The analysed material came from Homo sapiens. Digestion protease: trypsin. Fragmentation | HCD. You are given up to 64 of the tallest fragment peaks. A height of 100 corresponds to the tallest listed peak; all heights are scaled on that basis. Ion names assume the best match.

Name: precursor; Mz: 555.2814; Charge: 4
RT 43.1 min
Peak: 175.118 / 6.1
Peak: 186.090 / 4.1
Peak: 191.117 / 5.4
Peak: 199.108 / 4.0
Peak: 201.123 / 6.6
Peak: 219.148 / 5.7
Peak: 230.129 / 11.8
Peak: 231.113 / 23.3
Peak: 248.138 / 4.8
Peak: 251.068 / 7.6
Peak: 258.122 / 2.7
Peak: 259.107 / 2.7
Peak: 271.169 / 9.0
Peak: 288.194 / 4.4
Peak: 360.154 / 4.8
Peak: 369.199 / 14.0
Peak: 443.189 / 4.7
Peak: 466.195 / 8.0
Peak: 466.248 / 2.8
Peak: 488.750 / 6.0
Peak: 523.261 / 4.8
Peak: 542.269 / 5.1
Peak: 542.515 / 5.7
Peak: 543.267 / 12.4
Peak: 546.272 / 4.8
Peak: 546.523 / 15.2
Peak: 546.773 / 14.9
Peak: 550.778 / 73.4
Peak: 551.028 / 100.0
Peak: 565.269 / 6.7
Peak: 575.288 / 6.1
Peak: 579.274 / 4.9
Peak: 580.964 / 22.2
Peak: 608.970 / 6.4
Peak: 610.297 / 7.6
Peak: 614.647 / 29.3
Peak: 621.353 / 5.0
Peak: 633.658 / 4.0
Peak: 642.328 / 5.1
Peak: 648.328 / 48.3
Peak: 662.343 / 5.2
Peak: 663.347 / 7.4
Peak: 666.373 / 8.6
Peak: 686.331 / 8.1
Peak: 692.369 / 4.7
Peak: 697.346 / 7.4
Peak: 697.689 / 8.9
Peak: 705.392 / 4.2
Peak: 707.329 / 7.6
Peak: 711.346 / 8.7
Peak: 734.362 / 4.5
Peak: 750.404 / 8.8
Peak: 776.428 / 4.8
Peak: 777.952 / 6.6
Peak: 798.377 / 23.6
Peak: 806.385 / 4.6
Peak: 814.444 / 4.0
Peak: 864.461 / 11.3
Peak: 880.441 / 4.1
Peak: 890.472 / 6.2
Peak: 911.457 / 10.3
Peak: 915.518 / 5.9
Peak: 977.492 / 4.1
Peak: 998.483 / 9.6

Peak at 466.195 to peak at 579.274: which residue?
Peak-to-peak difference 113.079; matches leucine or isoleucine (L/I), residue mass 113.084.

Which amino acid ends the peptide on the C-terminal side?
The residue is arginine (R).

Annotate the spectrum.
551.028  prec-NH3^4
550.778  prec-H2O^4
648.328  y15^3
614.647  y14^3
580.964  y13^3
543.267  y12^3
466.195  y3
707.329  y5
697.346  y16^3
565.269  y8^2
175.118  y1
579.274  y4
248.138  a2
360.154  b3-NH3
523.261  y16^4
258.122  b2-H2O
259.107  b2-NH3

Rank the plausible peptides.
  QFTTLNRLDRHEQIC(+57.02)MR (0.99)